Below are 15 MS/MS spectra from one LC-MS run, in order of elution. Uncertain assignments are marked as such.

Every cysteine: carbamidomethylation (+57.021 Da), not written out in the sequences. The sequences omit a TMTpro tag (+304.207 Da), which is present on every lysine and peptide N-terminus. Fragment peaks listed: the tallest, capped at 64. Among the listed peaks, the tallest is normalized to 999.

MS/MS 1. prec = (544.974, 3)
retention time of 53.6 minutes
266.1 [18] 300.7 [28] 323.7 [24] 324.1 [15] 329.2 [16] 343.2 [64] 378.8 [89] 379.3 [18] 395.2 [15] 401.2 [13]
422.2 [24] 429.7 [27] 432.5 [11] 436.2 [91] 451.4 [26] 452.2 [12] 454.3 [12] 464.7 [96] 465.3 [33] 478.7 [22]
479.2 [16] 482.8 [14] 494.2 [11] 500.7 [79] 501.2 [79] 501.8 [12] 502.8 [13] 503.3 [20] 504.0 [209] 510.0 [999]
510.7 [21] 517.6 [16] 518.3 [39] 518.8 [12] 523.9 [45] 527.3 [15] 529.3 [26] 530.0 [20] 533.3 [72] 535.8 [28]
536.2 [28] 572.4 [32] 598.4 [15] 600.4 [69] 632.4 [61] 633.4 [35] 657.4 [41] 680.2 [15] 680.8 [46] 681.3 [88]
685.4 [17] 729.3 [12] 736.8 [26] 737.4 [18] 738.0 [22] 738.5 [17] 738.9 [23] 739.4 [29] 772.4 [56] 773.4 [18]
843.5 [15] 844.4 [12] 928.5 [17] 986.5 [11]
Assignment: VLDAAPDDTVRR selected as M+1 (very likely)
Intensity explained: 12%; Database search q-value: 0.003; Observed mass: 1631.900 Da (M+1 peak)
Peak assignments:
378.8 → b5-H2O++
429.7 → y7++
436.2 → b6++
465.3 → y8++
500.7 → y9++
632.4 → b3

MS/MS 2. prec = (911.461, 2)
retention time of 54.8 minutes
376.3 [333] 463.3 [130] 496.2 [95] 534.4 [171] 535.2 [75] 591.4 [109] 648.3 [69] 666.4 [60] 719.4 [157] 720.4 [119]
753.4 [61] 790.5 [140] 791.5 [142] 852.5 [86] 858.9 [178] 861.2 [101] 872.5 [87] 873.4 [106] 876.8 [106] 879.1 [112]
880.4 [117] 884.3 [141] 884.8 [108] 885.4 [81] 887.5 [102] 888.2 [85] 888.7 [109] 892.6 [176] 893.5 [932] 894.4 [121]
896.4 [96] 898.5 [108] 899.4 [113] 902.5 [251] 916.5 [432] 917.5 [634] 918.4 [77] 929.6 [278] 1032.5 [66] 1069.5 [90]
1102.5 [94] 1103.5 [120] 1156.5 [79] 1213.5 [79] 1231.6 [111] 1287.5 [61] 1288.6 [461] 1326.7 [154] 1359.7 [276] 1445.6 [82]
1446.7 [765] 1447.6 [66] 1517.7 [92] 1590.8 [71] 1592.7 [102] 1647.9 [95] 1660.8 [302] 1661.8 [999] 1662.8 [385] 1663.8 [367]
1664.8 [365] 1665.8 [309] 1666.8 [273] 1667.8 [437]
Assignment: ASAGGAADYSGISYAR selected as M+1 (near certain)
Intensity explained: 20%; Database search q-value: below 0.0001; Observed mass: 1820.907 Da (M+1 peak)
Peak assignments:
376.3 → b1
463.3 → b2
496.2 → y4
534.4 → b3
535.2 → b3 isotope
591.4 → b4
666.4 → y6
719.4 → b6
753.4 → y7
790.5 → b7
887.5 → b8-H2O
898.5 → y8-H2O
899.4 → y8-NH3
916.5 → y8
1102.5 → y10
1156.5 → y11-NH3
1213.5 → y12-NH3
1287.5 → y13
1445.6 → y15

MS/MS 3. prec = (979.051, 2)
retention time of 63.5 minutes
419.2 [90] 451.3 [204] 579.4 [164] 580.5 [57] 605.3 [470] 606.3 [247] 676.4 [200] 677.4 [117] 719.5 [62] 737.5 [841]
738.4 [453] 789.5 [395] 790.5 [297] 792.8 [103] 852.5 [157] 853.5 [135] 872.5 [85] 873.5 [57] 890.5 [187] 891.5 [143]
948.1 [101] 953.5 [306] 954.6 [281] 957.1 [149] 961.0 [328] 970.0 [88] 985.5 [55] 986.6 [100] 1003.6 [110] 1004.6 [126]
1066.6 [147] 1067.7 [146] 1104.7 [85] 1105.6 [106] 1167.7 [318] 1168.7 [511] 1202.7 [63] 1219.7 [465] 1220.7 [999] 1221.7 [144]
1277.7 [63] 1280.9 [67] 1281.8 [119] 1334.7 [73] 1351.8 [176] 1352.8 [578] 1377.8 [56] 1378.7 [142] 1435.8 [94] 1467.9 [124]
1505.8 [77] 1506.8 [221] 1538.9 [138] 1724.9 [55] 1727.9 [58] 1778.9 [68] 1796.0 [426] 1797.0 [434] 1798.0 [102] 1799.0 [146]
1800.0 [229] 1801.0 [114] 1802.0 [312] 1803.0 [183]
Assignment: NADAITLTDGTGAK selected as M+1 (near certain)
Intensity explained: 43%; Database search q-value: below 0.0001; Observed mass: 1956.087 Da (M+1 peak)
Peak assignments:
419.2 → b1
451.3 → y1
579.4 → y3
580.5 → y3 isotope
605.3 → b3
606.3 → b3 isotope
676.4 → b4
719.5 → y5-H2O
737.5 → y5
738.4 → y5 isotope
789.5 → b5
852.5 → y6
872.5 → b6-H2O
890.5 → b6
953.5 → y7
985.5 → b7-H2O
986.6 → b7-NH3
1003.6 → b7
1066.6 → y8
1104.7 → b8
1167.7 → y9
1202.7 → b9-NH3
1219.7 → b9
1280.9 → y10
1334.7 → y11-NH3
1351.8 → y11
1377.8 → b11
1505.8 → b13

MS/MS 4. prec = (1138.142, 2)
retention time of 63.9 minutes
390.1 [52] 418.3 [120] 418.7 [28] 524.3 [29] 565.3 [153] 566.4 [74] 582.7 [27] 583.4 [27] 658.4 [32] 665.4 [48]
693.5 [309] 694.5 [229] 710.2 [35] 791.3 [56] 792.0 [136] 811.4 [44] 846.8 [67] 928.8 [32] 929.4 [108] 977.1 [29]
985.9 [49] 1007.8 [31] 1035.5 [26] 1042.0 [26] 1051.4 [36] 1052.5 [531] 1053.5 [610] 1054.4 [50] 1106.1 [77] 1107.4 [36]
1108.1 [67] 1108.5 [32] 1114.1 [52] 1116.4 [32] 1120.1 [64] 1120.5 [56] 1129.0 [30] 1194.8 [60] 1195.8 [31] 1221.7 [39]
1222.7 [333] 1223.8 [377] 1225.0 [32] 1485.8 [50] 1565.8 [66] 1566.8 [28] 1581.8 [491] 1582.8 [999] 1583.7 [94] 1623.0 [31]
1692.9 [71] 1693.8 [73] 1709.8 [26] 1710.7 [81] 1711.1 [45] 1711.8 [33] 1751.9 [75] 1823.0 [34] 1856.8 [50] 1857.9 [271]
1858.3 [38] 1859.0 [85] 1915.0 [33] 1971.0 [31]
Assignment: LFQ[+0.9840]PKPGSTGEYVSR (likely) or LFQPKPGSTGEYVSR selected as M+1 (long shot)
The extra dalton could be deamidation or an isotope peak.
Observed mass: 2274.269 Da
Peak assignments for the first candidate:
418.3 → b1
524.3 → y4
565.3 → b2
566.4 → b2 isotope
710.2 → y6
811.4 → y7
929.4 → y14++
1035.5 → y10-NH3
1052.5 → y10
1129.0 → prec-H2O++
1223.8 → b5
1225.0 → b5 isotope
1565.8 → b9
1566.8 → b9 isotope
1581.8 → y12
1623.0 → b10
1692.9 → y13-H2O
1710.7 → y13
1751.9 → b11
1857.9 → y14
1915.0 → b12

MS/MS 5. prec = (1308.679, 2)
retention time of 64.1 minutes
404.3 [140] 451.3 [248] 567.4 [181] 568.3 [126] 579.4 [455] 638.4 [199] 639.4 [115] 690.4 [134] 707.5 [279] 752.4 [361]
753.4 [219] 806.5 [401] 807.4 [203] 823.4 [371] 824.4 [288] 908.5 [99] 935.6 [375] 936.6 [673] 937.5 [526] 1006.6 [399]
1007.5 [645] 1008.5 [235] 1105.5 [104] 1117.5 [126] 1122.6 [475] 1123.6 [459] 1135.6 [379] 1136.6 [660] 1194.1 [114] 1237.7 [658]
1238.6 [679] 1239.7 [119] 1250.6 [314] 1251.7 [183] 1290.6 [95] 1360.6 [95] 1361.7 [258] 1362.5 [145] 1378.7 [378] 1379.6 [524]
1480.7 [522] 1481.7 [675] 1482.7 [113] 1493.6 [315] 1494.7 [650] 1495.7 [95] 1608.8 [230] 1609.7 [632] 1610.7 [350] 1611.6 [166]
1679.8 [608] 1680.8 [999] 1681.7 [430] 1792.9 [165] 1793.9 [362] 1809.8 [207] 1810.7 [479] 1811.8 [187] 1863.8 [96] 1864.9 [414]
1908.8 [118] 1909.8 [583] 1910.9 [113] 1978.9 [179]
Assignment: VYANAIADDQDEAEVQGAK selected as M+1 (near certain)
Intensity explained: 63%; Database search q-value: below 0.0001; Observed mass: 2615.343 Da (M+1 peak)
Peak assignments:
404.3 → b1
451.3 → y1
567.4 → b2
579.4 → y3
638.4 → b3
690.4 → y4-NH3
707.5 → y4
752.4 → b4
753.4 → b4 isotope
806.5 → y5
807.4 → y5 isotope
823.4 → b5
908.5 → a6
935.6 → y6
936.6 → b6
1006.6 → y7
1007.5 → b7
1008.5 → b7 isotope
1105.5 → b8-NH3
1117.5 → y8-H2O
1122.6 → b8
1135.6 → y8
1237.7 → b9
1250.6 → y9
1251.7 → y9 isotope
1360.6 → y10-H2O
1361.7 → y10-NH3
1378.7 → y10
1480.7 → b11
1493.6 → y11
1608.8 → y12
1609.7 → b12
1610.7 → b12 isotope
1679.8 → y13
1680.8 → b13
1681.7 → b13 isotope
1792.9 → y14
1809.8 → b14
1863.8 → y15
1908.8 → b15

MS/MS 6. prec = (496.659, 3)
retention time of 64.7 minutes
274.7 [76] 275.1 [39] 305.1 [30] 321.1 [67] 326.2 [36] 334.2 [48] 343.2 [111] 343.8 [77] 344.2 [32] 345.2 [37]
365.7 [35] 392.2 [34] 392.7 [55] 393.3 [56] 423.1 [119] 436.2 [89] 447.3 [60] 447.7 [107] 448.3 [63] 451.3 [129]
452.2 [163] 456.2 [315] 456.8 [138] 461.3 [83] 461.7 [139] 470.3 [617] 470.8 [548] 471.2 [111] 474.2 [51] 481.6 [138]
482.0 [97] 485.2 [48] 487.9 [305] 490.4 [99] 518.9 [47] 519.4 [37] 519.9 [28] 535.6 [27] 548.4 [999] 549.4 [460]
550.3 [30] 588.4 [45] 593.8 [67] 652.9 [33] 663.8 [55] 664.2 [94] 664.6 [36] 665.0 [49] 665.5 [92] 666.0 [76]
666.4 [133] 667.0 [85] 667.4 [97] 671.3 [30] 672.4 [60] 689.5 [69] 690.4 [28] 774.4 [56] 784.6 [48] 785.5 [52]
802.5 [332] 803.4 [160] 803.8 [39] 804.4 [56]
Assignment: IGITLHPK selected as M+1 (near certain)
Intensity explained: 42%; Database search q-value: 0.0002; Observed mass: 1486.955 Da (M+1 peak)
Peak assignments:
343.2 → y3++
447.3 → a2
451.3 → y1
461.3 → b6-H2O++
470.3 → b6++
490.4 → prec-H2O+++
548.4 → y2
549.4 → y2 isotope
588.4 → b3
689.5 → b4
690.4 → b4 isotope
802.5 → b5
803.4 → b5 isotope

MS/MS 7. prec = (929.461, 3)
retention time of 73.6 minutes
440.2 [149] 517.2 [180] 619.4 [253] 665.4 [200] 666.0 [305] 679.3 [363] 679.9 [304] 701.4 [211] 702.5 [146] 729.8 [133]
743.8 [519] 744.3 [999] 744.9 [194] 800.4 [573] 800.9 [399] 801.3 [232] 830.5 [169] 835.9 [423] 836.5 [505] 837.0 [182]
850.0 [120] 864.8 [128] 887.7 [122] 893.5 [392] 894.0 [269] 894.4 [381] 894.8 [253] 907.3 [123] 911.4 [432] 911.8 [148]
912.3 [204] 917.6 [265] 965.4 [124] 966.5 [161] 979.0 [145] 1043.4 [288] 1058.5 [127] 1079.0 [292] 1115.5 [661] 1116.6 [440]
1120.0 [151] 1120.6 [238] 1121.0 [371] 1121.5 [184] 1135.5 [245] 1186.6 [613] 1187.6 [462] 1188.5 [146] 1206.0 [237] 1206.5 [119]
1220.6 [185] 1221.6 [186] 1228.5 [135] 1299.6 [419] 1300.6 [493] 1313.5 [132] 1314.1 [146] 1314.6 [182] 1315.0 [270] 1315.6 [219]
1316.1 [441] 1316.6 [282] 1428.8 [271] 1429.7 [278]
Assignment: AHASQGCFGHEIAGEVEAIGEGVR selected as M+1 (toss-up) or AHASQ[+0.9840]GCFGHEIAGEVEAIGEGVR (long shot)
The extra dalton could be deamidation or an isotope peak.
Observed mass: 2785.361 Da (M+1 peak)
Peak assignments for the first candidate:
517.2 → y5
679.3 → b10++
701.4 → y7
744.3 → b11++
800.4 → b12++
830.5 → y8
835.9 → b13++
864.8 → b14++
965.4 → y18++
1043.4 → b17++
1058.5 → y10
1079.0 → b18++
1115.5 → y11
1116.6 → y11 isotope
1135.5 → b19++ or a8
1186.6 → y12
1187.6 → y12 isotope
1206.0 → y23++
1220.6 → b9
1228.5 → b21++
1299.6 → y13
1428.8 → y14
1429.7 → y14 isotope

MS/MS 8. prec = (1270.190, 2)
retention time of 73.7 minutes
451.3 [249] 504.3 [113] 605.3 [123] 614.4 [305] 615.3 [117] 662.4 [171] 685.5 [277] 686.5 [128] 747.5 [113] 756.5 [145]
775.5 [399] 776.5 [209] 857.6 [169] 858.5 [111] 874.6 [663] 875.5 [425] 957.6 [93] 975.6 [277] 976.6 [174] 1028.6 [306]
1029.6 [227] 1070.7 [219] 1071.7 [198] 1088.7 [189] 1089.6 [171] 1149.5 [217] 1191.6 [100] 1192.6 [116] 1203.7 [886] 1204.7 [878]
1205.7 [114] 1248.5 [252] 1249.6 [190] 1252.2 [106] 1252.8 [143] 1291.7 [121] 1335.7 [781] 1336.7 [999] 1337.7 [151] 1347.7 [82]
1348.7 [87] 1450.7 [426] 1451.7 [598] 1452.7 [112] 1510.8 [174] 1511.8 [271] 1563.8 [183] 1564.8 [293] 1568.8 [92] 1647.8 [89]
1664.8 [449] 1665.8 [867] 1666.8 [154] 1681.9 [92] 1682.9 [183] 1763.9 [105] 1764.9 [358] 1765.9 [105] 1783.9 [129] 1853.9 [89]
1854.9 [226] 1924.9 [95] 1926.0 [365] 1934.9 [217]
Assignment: AQTGLVTLDSGYGNTAAYK selected as M+1 (very likely) or AQTGLVTLDSGYGN[+0.9840]TAAYK (long shot)
The extra dalton could be deamidation or an isotope peak.
Intensity explained: 55%; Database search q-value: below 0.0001; Observed mass: 2538.365 Da (M+1 peak)
Peak assignments for the first candidate:
451.3 → y1
504.3 → b2
605.3 → b3
614.4 → y2
615.3 → y2 isotope
662.4 → b4
685.5 → y3
686.5 → y3 isotope
747.5 → a5
756.5 → y4
775.5 → b5
776.5 → b5 isotope
857.6 → y5 or b6-NH3
874.6 → b6
875.5 → b6 isotope
957.6 → b7-H2O
975.6 → b7
976.6 → b7 isotope
1028.6 → y7
1029.6 → y7 isotope
1070.7 → b8-H2O
1088.7 → b8
1191.6 → y8
1203.7 → b9
1335.7 → y10
1347.7 → b11
1450.7 → y11
1510.8 → b12
1563.8 → y12
1647.8 → y13-NH3
1664.8 → y13
1681.9 → b14
1763.9 → y14
1764.9 → b15-H2O
1853.9 → b16
1924.9 → b17

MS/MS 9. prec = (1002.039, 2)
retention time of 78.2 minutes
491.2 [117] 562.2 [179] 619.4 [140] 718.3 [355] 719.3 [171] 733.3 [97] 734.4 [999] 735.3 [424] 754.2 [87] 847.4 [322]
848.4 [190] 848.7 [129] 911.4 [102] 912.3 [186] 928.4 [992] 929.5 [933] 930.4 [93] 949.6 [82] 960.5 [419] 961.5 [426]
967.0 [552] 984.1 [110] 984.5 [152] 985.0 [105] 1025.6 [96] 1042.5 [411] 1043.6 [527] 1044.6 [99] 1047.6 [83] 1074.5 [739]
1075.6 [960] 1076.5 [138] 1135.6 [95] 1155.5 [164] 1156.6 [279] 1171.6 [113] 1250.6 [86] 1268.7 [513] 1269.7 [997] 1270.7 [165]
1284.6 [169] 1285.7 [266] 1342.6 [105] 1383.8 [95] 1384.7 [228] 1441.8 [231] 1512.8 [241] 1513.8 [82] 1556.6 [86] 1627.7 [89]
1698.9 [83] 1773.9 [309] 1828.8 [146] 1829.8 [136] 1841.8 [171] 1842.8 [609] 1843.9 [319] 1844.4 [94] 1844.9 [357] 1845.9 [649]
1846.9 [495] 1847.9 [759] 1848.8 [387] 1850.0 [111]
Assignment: GEQDLLN[+0.9840]PIGVNCIR (very likely)
Intensity explained: 52%; Observed mass: 2002.063 Da
Peak assignments:
491.2 → b2
562.2 → y4
619.4 → b3
718.3 → y6
719.3 → y6 isotope
734.4 → b4
735.3 → b4 isotope
847.4 → b5
848.4 → b5 isotope
911.4 → y8-NH3
928.4 → y8
960.5 → b6
1043.6 → y9
1044.6 → y9 isotope
1047.6 → a7
1075.6 → b7
1076.5 → b7 isotope
1155.5 → b8-NH3
1156.6 → y10
1268.7 → b9-NH3
1269.7 → y11
1270.7 → y11 isotope
1285.7 → b9
1342.6 → b10
1384.7 → y12
1441.8 → b11
1512.8 → y13
1513.8 → y13 isotope
1698.9 → b13-NH3
1828.8 → b14
1829.8 → b14 isotope

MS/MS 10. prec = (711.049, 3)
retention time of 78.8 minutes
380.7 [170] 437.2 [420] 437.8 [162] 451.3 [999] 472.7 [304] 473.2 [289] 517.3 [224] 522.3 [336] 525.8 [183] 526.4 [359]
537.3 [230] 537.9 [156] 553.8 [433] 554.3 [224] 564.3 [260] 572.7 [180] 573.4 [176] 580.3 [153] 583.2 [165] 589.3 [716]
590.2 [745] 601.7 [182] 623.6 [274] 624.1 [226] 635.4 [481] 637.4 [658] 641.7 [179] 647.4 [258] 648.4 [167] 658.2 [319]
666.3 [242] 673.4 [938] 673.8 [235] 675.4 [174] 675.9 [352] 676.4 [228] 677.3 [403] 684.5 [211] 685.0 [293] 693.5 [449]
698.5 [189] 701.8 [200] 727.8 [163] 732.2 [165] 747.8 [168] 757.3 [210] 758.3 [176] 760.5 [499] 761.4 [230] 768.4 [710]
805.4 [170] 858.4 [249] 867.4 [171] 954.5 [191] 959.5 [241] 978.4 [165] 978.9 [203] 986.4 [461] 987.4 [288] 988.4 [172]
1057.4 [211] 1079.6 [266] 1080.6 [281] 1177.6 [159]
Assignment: ASALLLAEAGATVHCADR selected as M+1 (very likely)
Intensity explained: 17%; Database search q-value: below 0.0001; Observed mass: 2130.125 Da (M+1 peak)
Peak assignments:
572.7 → b9++
647.4 → b4
658.2 → y5
757.3 → y6
760.5 → b5
761.4 → b5 isotope
805.4 → b14++
858.4 → y7
978.4 → b17++
986.4 → y9
987.4 → y9 isotope
1057.4 → y10

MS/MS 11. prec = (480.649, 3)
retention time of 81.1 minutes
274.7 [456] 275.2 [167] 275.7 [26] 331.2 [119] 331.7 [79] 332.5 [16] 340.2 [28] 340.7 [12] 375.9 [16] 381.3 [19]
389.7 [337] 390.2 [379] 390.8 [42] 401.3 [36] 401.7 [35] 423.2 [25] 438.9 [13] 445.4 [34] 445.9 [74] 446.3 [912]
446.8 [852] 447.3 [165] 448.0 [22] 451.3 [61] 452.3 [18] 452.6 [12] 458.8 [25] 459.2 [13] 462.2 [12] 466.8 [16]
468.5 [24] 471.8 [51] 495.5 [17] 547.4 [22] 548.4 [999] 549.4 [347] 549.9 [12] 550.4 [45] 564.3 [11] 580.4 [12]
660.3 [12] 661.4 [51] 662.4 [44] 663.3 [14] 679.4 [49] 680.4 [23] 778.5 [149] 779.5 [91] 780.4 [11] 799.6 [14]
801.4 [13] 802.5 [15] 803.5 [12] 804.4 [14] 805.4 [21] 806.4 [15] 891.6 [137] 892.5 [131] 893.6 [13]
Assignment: FQVVLPK selected as M+1 (near certain)
Intensity explained: 58%; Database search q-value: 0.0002; Observed mass: 1438.925 Da (M+1 peak)
Peak assignments:
274.7 → y2++
331.2 → y3++ or b3-H2O++
390.2 → b4++
446.3 → b5++
451.3 → y1
548.4 → y2
549.4 → y2 isotope
679.4 → b3
680.4 → b3 isotope
778.5 → b4
779.5 → b4 isotope
891.6 → b5

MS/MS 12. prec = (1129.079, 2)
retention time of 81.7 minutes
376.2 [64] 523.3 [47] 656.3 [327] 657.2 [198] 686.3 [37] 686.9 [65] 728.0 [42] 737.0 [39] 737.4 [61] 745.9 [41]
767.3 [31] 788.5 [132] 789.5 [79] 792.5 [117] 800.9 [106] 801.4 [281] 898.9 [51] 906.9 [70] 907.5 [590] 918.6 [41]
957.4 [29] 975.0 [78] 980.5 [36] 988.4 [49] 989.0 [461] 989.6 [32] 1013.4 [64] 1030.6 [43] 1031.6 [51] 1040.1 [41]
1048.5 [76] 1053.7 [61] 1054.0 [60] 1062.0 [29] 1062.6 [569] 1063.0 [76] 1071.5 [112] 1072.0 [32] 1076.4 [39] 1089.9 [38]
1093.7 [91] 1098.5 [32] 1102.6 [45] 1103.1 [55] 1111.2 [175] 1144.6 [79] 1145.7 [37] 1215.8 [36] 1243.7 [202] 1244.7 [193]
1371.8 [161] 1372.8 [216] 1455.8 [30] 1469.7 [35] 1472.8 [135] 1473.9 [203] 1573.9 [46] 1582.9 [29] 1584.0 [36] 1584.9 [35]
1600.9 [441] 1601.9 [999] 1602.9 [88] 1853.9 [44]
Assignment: VRLDELN[+0.9840]VQTQPDYFD (toss-up) or VRLDELNVQTQPDYFD selected as M+1 (long shot) or VRLDELNVQ[+0.9840]TQPDYFD (long shot)
The extra dalton could be deamidation or an isotope peak.
Observed mass: 2256.143 Da
Peak assignments for the first candidate:
376.2 → a1
656.3 → y5
686.9 → b9++
767.3 → y6-NH3
788.5 → b4
789.5 → b4 isotope
792.5 → b11-H2O++
801.4 → b11++
907.5 → b13++
989.0 → b14++
1013.4 → y8
1030.6 → b6
1062.6 → b15++
1145.7 → b7
1372.8 → b9
1455.8 → b10-H2O
1469.7 → y12
1473.9 → b10
1573.9 → a11
1584.0 → b11-H2O
1601.9 → b11
1602.9 → b11 isotope
1853.9 → y15

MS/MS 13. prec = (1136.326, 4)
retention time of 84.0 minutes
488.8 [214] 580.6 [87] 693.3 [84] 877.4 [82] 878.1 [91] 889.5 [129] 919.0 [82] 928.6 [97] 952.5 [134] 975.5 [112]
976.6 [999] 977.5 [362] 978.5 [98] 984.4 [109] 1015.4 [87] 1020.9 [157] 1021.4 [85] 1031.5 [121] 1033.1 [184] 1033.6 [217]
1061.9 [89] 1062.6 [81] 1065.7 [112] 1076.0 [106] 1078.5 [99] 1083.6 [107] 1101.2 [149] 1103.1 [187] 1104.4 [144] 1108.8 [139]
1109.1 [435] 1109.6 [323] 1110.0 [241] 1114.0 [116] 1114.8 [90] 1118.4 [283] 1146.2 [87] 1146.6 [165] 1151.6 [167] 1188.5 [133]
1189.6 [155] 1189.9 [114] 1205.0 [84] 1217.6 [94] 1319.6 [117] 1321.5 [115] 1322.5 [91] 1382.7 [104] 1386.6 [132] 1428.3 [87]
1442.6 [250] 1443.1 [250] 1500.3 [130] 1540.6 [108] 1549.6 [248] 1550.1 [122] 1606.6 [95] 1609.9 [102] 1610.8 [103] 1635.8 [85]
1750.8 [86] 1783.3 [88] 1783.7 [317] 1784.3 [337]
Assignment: ATPDQTIVHTGDNVTGEGEGDDEQINVNLAGLPADIEK selected as M+1 (likely) or ATPDQTIVHTGDN[+0.9840]VTGEGEGDDEQINVNLAGLPADIEK (long shot)
The extra dalton could be deamidation or an isotope peak.
Observed mass: 4541.275 Da (M+1 peak)
Peak assignments for the first candidate:
488.8 → y6++
580.6 → y2
693.3 → y3
877.4 → b14++
976.6 → y6
977.5 → y6 isotope
1020.9 → b17++
1031.5 → b7
1114.0 → b19++
1146.6 → y8
1217.6 → y9
1443.1 → b25++
1549.6 → b27++ or y27-H2O++
1606.6 → b28++
1783.7 → b32++

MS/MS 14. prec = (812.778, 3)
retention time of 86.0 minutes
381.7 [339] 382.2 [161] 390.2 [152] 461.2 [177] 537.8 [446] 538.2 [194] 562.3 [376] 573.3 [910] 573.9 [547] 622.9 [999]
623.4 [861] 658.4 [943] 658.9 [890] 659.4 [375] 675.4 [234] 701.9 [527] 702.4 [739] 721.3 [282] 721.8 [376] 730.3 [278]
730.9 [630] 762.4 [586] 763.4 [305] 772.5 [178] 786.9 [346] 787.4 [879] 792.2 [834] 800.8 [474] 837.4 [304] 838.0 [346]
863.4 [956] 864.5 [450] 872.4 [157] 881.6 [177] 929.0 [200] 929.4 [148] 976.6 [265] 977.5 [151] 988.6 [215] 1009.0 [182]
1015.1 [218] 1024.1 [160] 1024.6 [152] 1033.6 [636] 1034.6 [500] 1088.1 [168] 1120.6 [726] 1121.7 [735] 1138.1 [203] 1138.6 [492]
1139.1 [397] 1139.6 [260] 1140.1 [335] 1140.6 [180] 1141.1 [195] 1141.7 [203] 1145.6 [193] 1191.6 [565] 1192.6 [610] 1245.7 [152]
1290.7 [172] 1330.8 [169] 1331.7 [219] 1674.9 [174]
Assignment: DRADQLAAVASGLTSLTAGASR selected as M+1 (likely) or DRADQ[+0.9840]LAAVASGLTSLTAGASR (long shot)
The extra dalton could be deamidation or an isotope peak.
Observed mass: 2435.312 Da (M+1 peak)
Peak assignments for the first candidate:
381.7 → b4++ or y8++
390.2 → y4
461.2 → y5
537.8 → b7++
562.3 → y6
573.3 → b8++
622.9 → b9++
658.9 → b10++
675.4 → y7
701.9 → b11++
721.3 → b12-H2O++
730.3 → b12++
762.4 → y8 or b4
787.4 → b13++
837.4 → y18++ or b14++
863.4 → y9
864.5 → y9 isotope
929.0 → b16-NH3++ or b16-H2O++
976.6 → y10
977.5 → y10 isotope
1009.0 → y21++
1024.1 → b18++
1033.6 → y11
1034.6 → y11 isotope
1088.1 → b20++
1120.6 → y12
1145.6 → b8
1191.6 → y13
1290.7 → y14

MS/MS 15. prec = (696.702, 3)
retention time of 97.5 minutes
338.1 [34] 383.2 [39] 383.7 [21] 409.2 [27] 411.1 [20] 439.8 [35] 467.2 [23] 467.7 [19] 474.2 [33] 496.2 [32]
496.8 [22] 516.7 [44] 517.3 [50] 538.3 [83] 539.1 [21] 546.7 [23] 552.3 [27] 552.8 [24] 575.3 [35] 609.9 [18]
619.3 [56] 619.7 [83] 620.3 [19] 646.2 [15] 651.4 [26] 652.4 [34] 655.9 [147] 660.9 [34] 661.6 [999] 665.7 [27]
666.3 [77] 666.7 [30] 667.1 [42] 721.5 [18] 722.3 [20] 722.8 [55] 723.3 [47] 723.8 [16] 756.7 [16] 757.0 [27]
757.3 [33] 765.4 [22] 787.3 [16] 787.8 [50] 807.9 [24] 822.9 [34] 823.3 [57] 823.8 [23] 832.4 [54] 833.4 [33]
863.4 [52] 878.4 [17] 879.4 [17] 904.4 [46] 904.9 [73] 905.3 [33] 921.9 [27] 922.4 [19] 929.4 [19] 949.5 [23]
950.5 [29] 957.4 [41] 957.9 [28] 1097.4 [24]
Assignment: AGANM[+15.9949]ILTYWATEVAR selected as M+1 (likely)
Observed mass: 2087.084 Da (M+1 peak)
Peak assignments:
474.2 → y4
538.3 → b8-H2O++ or b8-NH3++
575.3 → y5
619.7 → b9-H2O++ or b9-NH3++
661.6 → y11++
765.4 → b5
832.4 → y7
833.4 → y7 isotope

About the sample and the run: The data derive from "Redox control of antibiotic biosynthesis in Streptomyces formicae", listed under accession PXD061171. The sample derives from Streptomyces formicae. The sample: material: whole-cell biomass; medium: SFM agar; time: 5 days growth. The peptides come from proteins digested with trypsin. Instrument: Orbitrap Eclipse, CID. MS2 resolution: low (0.5 m/z tolerance).